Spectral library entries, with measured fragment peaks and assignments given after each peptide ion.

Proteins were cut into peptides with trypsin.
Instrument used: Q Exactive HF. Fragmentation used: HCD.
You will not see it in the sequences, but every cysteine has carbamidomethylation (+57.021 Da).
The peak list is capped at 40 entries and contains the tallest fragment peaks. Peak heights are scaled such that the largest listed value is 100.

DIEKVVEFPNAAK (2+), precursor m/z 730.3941
120.08 = 37 "immonium F"
129.10 = 100 "y1-H2O"
136.08 = 18
142.84 = 8
147.11 = 29 "y1"
185.13 = 8
201.12 = 58 "a2"
209.06 = 87
218.15 = 11 "y2"
220.12 = 8
229.12 = 42 "b2"
240.13 = 40 "int(EK-H2O)"
241.87 = 9
242.58 = 9
258.14 = 26 "int(EK)"
300.58 = 7
301.19 = 17
302.09 = 48
358.16 = 12 "b3"
398.24 = 78
436.36 = 9
486.25 = 8 "b4"
500.28 = 39 "y5"
551.81 = 18 "y10++"
585.32 = 47 "b5"
616.34 = 10 "y11++"
647.35 = 17 "y6"
684.39 = 12 "b6"
687.82 = 10
702.82 = 16
713.40 = 8
722.38 = 10
776.39 = 45 "y7"
875.46 = 81 "y8"
960.51 = 13 "b8"
974.52 = 50 "y9"
1019.57 = 10
1035.08 = 8
1087.52 = 10
1270.60 = 9
Est. probability: 99%

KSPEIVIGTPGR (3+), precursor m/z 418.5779
120.08 = 85
129.10 = 18
136.08 = 5
147.11 = 10
173.09 = 5
175.12 = 20 "y1"
185.16 = 5
200.14 = 4
201.12 = 100
201.14 = 5
208.88 = 31
219.15 = 51
227.10 = 10
229.12 = 15
242.15 = 5
247.14 = 6
261.16 = 16
291.67 = 5 "y6-H2O++"
302.08 = 13
312.17 = 6 "y3-NH3"
327.20 = 5
329.19 = 27 "y3"
340.19 = 19 "int(PEI)"
360.22 = 9
375.23 = 5 "b7-H2O++"
430.24 = 5 "y4"
439.25 = 13 "int(PEIV)"
442.23 = 11 "b4"
469.25 = 22 "y5-H2O"
476.28 = 30
487.26 = 64 "y5"
517.34 = 5
555.31 = 31 "b5"
567.25 = 10
582.34 = 6 "y6-H2O"
587.35 = 17
588.36 = 38
600.35 = 34 "y6"
607.33 = 63
654.38 = 23 "b6"
Est. probability: 99%

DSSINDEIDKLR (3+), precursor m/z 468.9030
104.05 = 24
120.08 = 18
129.10 = 21
130.05 = 17
131.08 = 6
147.11 = 7
157.06 = 7
159.08 = 50
173.13 = 39
175.07 = 48 "a2"
175.12 = 31 "y1"
185.06 = 6 "b2-H2O"
187.07 = 27
201.12 = 6
203.07 = 13 "b2"
217.14 = 8
272.09 = 6 "b3-H2O"
302.07 = 8
302.11 = 13
318.11 = 6
355.25 = 16
359.17 = 7
374.24 = 8
416.30 = 13 "y3"
440.33 = 100
501.77 = 30 "y8++"
505.28 = 28
531.33 = 18 "y4"
558.31 = 13 "y9++"
601.82 = 14 "y10++"
602.33 = 7
618.36 = 41
644.41 = 6 "y5"
647.43 = 6
648.43 = 16
749.41 = 18
773.45 = 8 "y6"
778.44 = 6
888.48 = 8 "y7"
1002.53 = 21 "y8"
Est. probability: 99%

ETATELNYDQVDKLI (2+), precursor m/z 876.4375
129.10 = 99
173.09 = 13 "int(TA)"
185.09 = 13
203.10 = 32 "a2"
213.09 = 73 "b2-H2O"
215.14 = 15 "int(EL-CO)"
226.12 = 20
231.10 = 49 "b2"
238.12 = 15
243.13 = 16 "int(EL)"
244.13 = 65 "int(DK)"
245.18 = 30 "y2"
266.11 = 14
284.12 = 67 "b3-H2O"
302.07 = 17
302.11 = 27
302.14 = 16 "b3"
343.20 = 14
367.16 = 60
373.28 = 43 "y3"
385.17 = 66 "b4-H2O"
488.31 = 20 "y4"
496.20 = 60
514.21 = 46 "b5-H2O"
627.30 = 32 "b6-H2O"
645.30 = 12 "b6"
862.43 = 16
976.47 = 37
993.51 = 30 "y8"
994.49 = 16
1089.55 = 15 "y9-H2O"
1090.54 = 12 "y9-NH3"
1107.57 = 100 "y9"
1164.60 = 16
1220.64 = 54 "y10"
1246.54 = 12 "b11-H2O"
1293.64 = 14
1349.69 = 46 "y11"
1450.75 = 17 "y12"
1521.78 = 14 "y13"
Est. probability: 99%

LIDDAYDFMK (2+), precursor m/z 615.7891
111.60 = 2
120.08 = 8 "immonium F"
129.10 = 7 "y1-H2O"
130.09 = 2 "y1-NH3"
147.11 = 7 "y1"
157.13 = 4
175.12 = 2
185.05 = 2
185.13 = 4
199.18 = 100 "a2"
209.70 = 10
209.72 = 5
209.74 = 2
214.15 = 3
227.18 = 16 "b2"
240.05 = 2
242.15 = 2
278.15 = 4 "y2"
280.59 = 2
294.18 = 2
302.10 = 17 "int(DDA)"
342.20 = 2 "b3"
419.15 = 2
425.22 = 19 "y3"
426.16 = 2 "int(YDF)"
465.16 = 4 "int(DDAY)"
534.27 = 3
540.25 = 12 "y4"
580.19 = 4
631.35 = 3
676.29 = 4
682.23 = 2
703.31 = 9 "y5"
727.26 = 7
774.35 = 15 "y6"
775.36 = 3
889.37 = 10 "y7"
990.49 = 3
1004.40 = 76 "y8"
1117.48 = 10 "y9"
Est. probability: 99%